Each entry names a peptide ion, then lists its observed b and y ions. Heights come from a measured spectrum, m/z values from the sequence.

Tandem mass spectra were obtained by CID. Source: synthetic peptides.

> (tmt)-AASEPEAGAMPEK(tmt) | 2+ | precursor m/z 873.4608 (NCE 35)
[301.207, 10] [b1]
[372.244, 14] [b2]
[376.276, 23] [y1]
[431.239, 4] [y6 2+]
[459.276, 19] [b3]
[505.318, 3] [y2]
[579.805, 1] [y9 2+]
[588.319, 70] [b4]
[602.371, 84] [y3]
[685.372, 3] [b5]
[733.412, 25] [y4]
[804.449, 7] [y5]
[814.414, 24] [b6]
[861.470, 16] [y6]
[885.452, 10] [b7]
[932.507, 25] [y7]
[942.473, 11] [b8]
[1013.510, 34] [b9]
[1061.550, 3] [y8]
[1144.551, 50] [b10]
[1158.603, 100] [y9]
[1287.645, 5] [y10]
[1370.646, 9] [b12]
[1374.677, 11] [y11]
[1445.714, 8] [y12]

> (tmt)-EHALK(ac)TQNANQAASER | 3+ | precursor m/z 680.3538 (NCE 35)
[231.619, 1] [y4 2+]
[248.639, 3] [b2 2+]
[284.158, 6] [b3 2+]
[304.162, 7] [y2]
[331.167, 2] [y6 2+]
[340.700, 4] [b4 2+]
[359.213, 7] [b1]
[388.188, 2] [y7 2+]
[391.194, 38] [y3]
[425.753, 100] [b5 2+]
[462.231, 39] [y4]
[476.277, 24] [b6 2+]
[480.728, 3] [y9 2+]
[496.272, 23] [b2]
[533.268, 46] [y5]
[540.306, 61] [b7 2+]
[544.758, 5] [y10 2+]
[567.309, 61] [b3]
[595.281, 13] [y11 2+]
[597.327, 78] [b8 2+]
[632.846, 68] [b9 2+]
[661.326, 32] [y6]
[680.393, 2] [b4]
[689.867, 18] [b10 2+]
[736.876, 4] [y13 2+]
[753.897, 54] [b11 2+]
[772.395, 7] [y14 2+]
[775.369, 60] [y7]
[789.415, 54] [b12 2+]
[824.934, 56] [b13 2+]
[840.924, 2] [y15 2+]
[846.406, 45] [y8]
[850.498, 37] [b5]
[868.450, 11] [b14 2+]
[932.971, 9] [b15 2+]
[951.546, 9] [b6]
[960.449, 56] [y9]
[1079.605, 6] [b7]
[1088.508, 18] [y10]
[1189.556, 21] [y11]
[1193.648, 2] [b8]
[1264.685, 2] [b9]
[1359.661, 2] [y12]

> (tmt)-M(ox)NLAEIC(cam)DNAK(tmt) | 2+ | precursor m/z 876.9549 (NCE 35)
[376.276, 22] [y1]
[377.206, 7] [b1]
[447.313, 9] [y2]
[491.249, 7] [b2]
[561.356, 99] [y3]
[575.292, 1] [y8 2+]
[604.333, 11] [b3]
[675.370, 13] [b4]
[676.383, 14] [y4]
[804.412, 23] [b5]
[836.413, 100] [y5]
[917.496, 19] [b6]
[949.497, 32] [y6]
[1077.527, 7] [b7]
[1078.540, 30] [y7]
[1149.577, 35] [y8]
[1192.554, 68] [b8]
[1262.661, 12] [y9]
[1306.597, 5] [b9]
[1376.704, 16] [y10]
[1377.634, 12] [b10]

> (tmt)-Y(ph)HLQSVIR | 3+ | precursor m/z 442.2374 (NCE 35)
[175.119, 12] [y1]
[288.203, 8] [y2]
[301.685, 1] [y5 2+]
[305.633, 47] [b2 2+]
[358.227, 10] [y6 2+]
[362.175, 26] [b3 2+]
[387.271, 11] [y3]
[426.204, 82] [b4 2+]
[469.720, 10] [b5 2+]
[473.200, 3] [b1]
[474.303, 100] [y4]
[519.255, 9] [b6 2+]
[575.797, 10] [b7 2+]
[602.362, 61] [y5]
[610.259, 81] [b2]
[715.446, 11] [y6]
[723.343, 18] [b3]

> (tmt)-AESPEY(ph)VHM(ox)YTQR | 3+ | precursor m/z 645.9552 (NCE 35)
[301.207, 4] [b1]
[303.178, 7] [y2]
[404.225, 17] [y3]
[426.195, 40] [y6 2+]
[430.250, 25] [b2]
[475.729, 15] [y7 2+]
[517.282, 33] [b3]
[567.289, 63] [y4]
[597.244, 97] [y8 2+]
[611.771, 100] [b8 2+]
[614.335, 72] [b4]
[661.765, 2] [y9 2+]
[685.288, 37] [b9 2+]
[710.292, 14] [y10 2+]
[714.324, 55] [y5]
[743.377, 67] [b5]
[753.808, 21] [y11 2+]
[766.820, 16] [b10 2+]
[817.344, 5] [b11 2+]
[818.329, 7] [y12 2+]
[851.383, 42] [y6]
[881.373, 25] [b12 2+]
[950.451, 6] [y7]
[986.407, 31] [b6]
[1085.475, 50] [b7]
[1193.481, 2] [y8]
[1222.534, 2] [b8]

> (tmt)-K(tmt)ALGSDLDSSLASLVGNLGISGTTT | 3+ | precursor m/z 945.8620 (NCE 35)
[386.278, 2] [b3 2+]
[466.214, 7] [y5]
[515.818, 7] [b6 2+]
[572.361, 3] [b7 2+]
[579.298, 2] [y6]
[587.428, 1] [b1]
[629.874, 17] [b8 2+]
[636.320, 10] [y7]
[658.465, 2] [b2]
[673.390, 6] [b9 2+]
[716.906, 13] [b10 2+]
[749.404, 7] [y8]
[771.549, 1] [b3]
[773.448, 40] [b11 2+]
[808.967, 86] [b12 2+]
[828.571, 2] [b4]
[852.483, 29] [b13 2+]
[863.447, 6] [y9]
[909.025, 35] [b14 2+]
[915.603, 1] [b5]
[920.468, 55] [y10]
[958.559, 71] [b15 2+]
[987.070, 15] [b16 2+]
[1019.537, 21] [y11]
[1030.630, 3] [b6]
[1044.091, 34] [b17 2+]
[1100.633, 93] [b18 2+]
[1129.144, 26] [b19 2+]
[1132.621, 7] [y12]
[1185.686, 100] [b20 2+]
[1219.653, 13] [y13]
[1229.202, 27] [b21 2+]
[1257.713, 8] [b22 2+]
[1258.741, 5] [b8]
[1290.690, 6] [y14]
[1308.236, 17] [b23 2+]
[1403.774, 1] [y15]

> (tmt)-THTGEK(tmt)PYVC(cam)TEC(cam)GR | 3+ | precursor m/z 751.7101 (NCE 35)
[232.140, 3] [y2]
[261.110, 2] [y4 2+]
[285.166, 2] [b3 2+]
[313.677, 8] [b4 2+]
[331.218, 18] [b1]
[378.198, 2] [b5 2+]
[392.171, 42] [y3]
[441.184, 3] [y7 2+]
[468.277, 17] [b2]
[521.214, 13] [y4]
[522.716, 3] [y8 2+]
[556.827, 90] [b6 2+]
[569.324, 15] [b3]
[571.242, 10] [y9 2+]
[605.353, 12] [b7 2+]
[622.261, 12] [y5]
[626.346, 13] [b4]
[686.885, 67] [b8 2+]
[736.419, 38] [b9 2+]
[755.389, 17] [b5]
[782.292, 37] [y6]
[814.392, 10] [y11 2+]
[816.434, 17] [b10 2+]
[842.903, 68] [y12 2+]
[866.958, 10] [b11 2+]
[881.360, 25] [y7]
[893.427, 78] [y13 2+]
[931.480, 80] [b12 2+]
[961.956, 100] [y14 2+]
[1011.495, 7] [b13 2+]
[1040.006, 58] [b14 2+]
[1044.424, 15] [y8]
[1112.646, 10] [b6]
[1141.476, 98] [y9]
[1498.734, 3] [y10]

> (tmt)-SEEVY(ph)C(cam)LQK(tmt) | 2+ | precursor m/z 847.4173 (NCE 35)
[317.202, 23] [b1]
[376.276, 89] [y1]
[446.245, 85] [b2]
[504.334, 46] [y2]
[575.287, 100] [b3]
[617.418, 23] [y3]
[674.356, 61] [b4]
[777.449, 54] [y4]
[917.385, 31] [b5]
[1020.479, 67] [y5]
[1077.416, 19] [b6]
[1119.547, 75] [y6]
[1190.500, 34] [b7]
[1248.590, 5] [y7]
[1318.559, 75] [b8]
[1377.632, 9] [y8]

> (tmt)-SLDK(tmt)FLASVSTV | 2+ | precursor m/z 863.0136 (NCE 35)
[317.202, 3] [b1]
[430.286, 5] [b2]
[545.313, 43] [b3]
[581.865, 35] [b6 2+]
[617.384, 41] [b7 2+]
[660.900, 100] [b8 2+]
[676.388, 2] [y7]
[710.434, 81] [b9 2+]
[753.950, 97] [b10 2+]
[804.474, 25] [b11 2+]
[902.571, 3] [b4]
[1049.640, 6] [b5]
[1162.724, 12] [b6]
[1180.714, 34] [y9]
[1233.761, 11] [b7]
[1295.741, 4] [y10]
[1320.793, 3] [b8]
[1408.825, 2] [y11]
[1419.861, 2] [b9]

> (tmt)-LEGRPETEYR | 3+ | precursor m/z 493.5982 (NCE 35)
[175.119, 4] [y1]
[338.182, 80] [y2]
[343.254, 27] [b1]
[397.688, 8] [y6 2+]
[456.261, 9] [b6 2+]
[467.225, 3] [y3]
[472.297, 38] [b2]
[475.738, 2] [y7 2+]
[504.249, 41] [y8 2+]
[506.785, 5] [b7 2+]
[529.318, 5] [b3]
[568.273, 12] [y4]
[571.306, 100] [b8 2+]
[652.838, 20] [b9 2+]
[697.315, 2] [y5]
[794.368, 20] [y6]

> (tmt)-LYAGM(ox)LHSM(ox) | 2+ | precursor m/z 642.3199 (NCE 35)
[253.085, 17] [y2]
[343.254, 17] [b1]
[390.144, 17] [y3]
[503.228, 25] [y4]
[506.318, 8] [b2]
[516.281, 83] [b7 2+]
[559.797, 100] [b8 2+]
[577.355, 17] [b3]
[778.322, 8] [y7]
[781.412, 25] [b5]
[894.496, 58] [b6]
[941.386, 8] [y8]
[1031.555, 25] [b7]

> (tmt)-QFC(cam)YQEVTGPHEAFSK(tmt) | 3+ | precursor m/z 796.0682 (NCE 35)
[358.229, 9] [b1]
[376.276, 20] [y1]
[463.308, 37] [y2]
[474.261, 18] [y6 2+]
[505.297, 12] [b2]
[522.787, 17] [y7 2+]
[551.298, 16] [y8 2+]
[601.822, 18] [y9 2+]
[610.376, 64] [y3]
[651.356, 27] [y10 2+]
[665.328, 27] [b3]
[681.413, 100] [y4]
[715.878, 6] [y11 2+]
[779.907, 34] [y12 2+]
[788.874, 6] [b11 2+]
[810.456, 54] [y5]
[828.391, 14] [b4]
[853.396, 73] [b12 2+]
[861.438, 6] [y13 2+]
[888.914, 63] [b13 2+]
[941.454, 5] [y14 2+]
[947.515, 19] [y6]
[956.450, 27] [b5]
[962.448, 25] [b14 2+]
[1005.964, 8] [b15 2+]
[1014.988, 14] [y15 2+]
[1044.568, 20] [y7]
[1085.492, 45] [b6]
[1101.589, 24] [y8]
[1184.561, 34] [b7]
[1202.637, 21] [y9]
[1285.608, 33] [b8]
[1301.705, 2] [y10]
[1342.630, 21] [b9]
[1430.748, 1] [y11]